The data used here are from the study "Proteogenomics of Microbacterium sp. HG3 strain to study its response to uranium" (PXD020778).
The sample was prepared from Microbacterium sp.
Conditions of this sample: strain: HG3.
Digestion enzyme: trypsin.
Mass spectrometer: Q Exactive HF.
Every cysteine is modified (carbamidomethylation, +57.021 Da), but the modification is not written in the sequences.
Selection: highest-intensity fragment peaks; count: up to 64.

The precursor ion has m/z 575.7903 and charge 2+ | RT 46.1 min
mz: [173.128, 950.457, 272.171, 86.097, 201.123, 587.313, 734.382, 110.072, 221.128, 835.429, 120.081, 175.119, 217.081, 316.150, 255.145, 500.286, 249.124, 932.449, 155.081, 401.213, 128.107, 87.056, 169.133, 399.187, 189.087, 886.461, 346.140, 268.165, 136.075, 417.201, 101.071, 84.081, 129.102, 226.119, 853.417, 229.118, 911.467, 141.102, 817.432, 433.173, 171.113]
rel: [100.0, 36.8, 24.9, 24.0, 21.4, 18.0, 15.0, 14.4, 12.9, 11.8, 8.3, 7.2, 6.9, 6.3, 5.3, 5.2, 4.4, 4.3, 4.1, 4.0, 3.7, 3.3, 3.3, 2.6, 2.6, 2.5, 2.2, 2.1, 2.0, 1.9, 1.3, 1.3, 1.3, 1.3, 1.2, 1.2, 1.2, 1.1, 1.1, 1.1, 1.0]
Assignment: SIDTFSVEPR
Confidence in the match: 0.99
Chemical formula: C50H79N13O18 | Share of listed intensity explained: 87% | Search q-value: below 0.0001 | Neutral mass: 1149.566 Da
Annotated peaks: imm. L/I = 86.097; imm. F = 120.081; a2 = 173.128; y1 = 175.119; DT-CO internal = 189.087; b2 = 201.123; DT internal = 217.081; TF-CO internal = 221.128; ID internal = 229.118; TF internal = 249.124; y2-NH3 = 255.145; y2 = 272.171; b3 = 316.150; b4-H2O = 399.187; y3 = 401.213; b4 = 417.201; y4 = 500.286; y5 = 587.313; y6 = 734.382; y7 = 835.429; y8-H2O = 932.449; y8 = 950.457